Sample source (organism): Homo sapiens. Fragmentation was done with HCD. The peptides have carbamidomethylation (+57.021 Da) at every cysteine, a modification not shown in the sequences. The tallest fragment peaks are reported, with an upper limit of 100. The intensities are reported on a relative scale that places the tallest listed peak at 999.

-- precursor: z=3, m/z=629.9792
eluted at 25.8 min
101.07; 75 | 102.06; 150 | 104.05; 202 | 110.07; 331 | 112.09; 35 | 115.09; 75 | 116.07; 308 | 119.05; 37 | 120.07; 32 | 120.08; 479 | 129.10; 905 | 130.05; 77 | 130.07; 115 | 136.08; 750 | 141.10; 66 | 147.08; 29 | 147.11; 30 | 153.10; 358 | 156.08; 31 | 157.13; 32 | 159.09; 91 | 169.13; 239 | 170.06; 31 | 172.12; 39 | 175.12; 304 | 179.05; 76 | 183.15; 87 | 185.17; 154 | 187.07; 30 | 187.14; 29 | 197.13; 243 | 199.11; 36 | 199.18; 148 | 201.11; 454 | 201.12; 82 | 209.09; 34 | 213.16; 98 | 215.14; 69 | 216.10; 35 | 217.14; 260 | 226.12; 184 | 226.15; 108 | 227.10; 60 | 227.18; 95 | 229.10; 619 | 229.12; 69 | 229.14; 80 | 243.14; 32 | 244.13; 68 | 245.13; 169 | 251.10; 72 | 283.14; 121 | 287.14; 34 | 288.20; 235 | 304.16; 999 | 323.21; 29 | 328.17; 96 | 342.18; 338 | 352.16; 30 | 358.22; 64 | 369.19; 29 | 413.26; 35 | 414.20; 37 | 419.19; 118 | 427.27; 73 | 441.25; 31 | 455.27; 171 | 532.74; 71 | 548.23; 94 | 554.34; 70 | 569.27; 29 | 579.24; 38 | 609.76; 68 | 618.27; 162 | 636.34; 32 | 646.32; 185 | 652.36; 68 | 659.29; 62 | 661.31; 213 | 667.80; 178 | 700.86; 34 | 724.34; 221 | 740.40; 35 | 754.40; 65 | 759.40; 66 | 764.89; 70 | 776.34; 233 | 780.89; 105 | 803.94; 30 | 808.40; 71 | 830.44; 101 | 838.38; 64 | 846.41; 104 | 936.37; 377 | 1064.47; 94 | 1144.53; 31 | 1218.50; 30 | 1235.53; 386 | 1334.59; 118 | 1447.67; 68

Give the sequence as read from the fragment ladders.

With m/z 629.9792 and charge 3+, the precursor has a neutral mass of 1886.916 Da.

y ions in order from the C-terminus, measured from water plus a proton (19.018):
y1 175.12: +156.10 = R
y2 304.16: +129.04 = E
y3 419.19: +115.03 = D
y4 548.23: +129.04 = E
y5 661.31: +113.08 = L/I
y6 776.34: +115.03 = D
y7 936.37: +160.03 = C(+57.02)
y8 1064.47: +128.10 = K
y10 1235.53: +171.06 = a mass that would fit G + N
y11 1334.59: +99.06 = V
y12 1447.67: +113.08 = L/I
From the last y ion up to MH+: 440.25 = a gap, not read here

We read the b series from the N-terminus, starting from a proton (1.007):
b2 197.13: +196.12 = a mass that would fit P + V
b3 328.17: +131.04 = M
b4 441.25: +113.08 = L/I
b5 554.34: +113.09 = L/I

What the steps support is {196.12}MLLV{171.06}KCDLEDER; they leave the rest open. Each L may be isoleucine.

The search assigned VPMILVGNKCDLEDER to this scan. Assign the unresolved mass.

VP weighs 196.121, for the gap of 196.12.
GN weighs 171.064, for the gap of 171.06.
Its calculated mass is 1886.923 Da, and the precursor gives 1886.916.

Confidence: 0.99
Peak identities: 102.06 is E immonium | 104.05 is M immonium | 112.09 is R-NH3 immonium | 169.13 is a2 | 175.12 is y1 | 197.13 is b2 | 287.14 is y2-NH3 | 304.16 is y2 | 328.17 is b3 | 342.18 is PMI internal | 358.22 is MIL internal | 413.26 is a4 | 419.19 is y3 | 441.25 is b4 | 455.27 is PMIL internal | 532.74 is y8(2+) | 548.23 is y4 | 554.34 is b5 | 609.76 is y10-NH3(2+) | 618.27 is y10(2+) | 659.29 is y11-NH3(2+) | 661.31 is y5 | 667.80 is y11(2+) | 724.34 is y12(2+) | 776.34 is y6 | 780.89 is y13(2+) | 846.41 is y14(2+) | 936.37 is y7 | 1064.47 is y8 | 1218.50 is y10-NH3 | 1235.53 is y10 | 1334.59 is y11 | 1447.67 is y12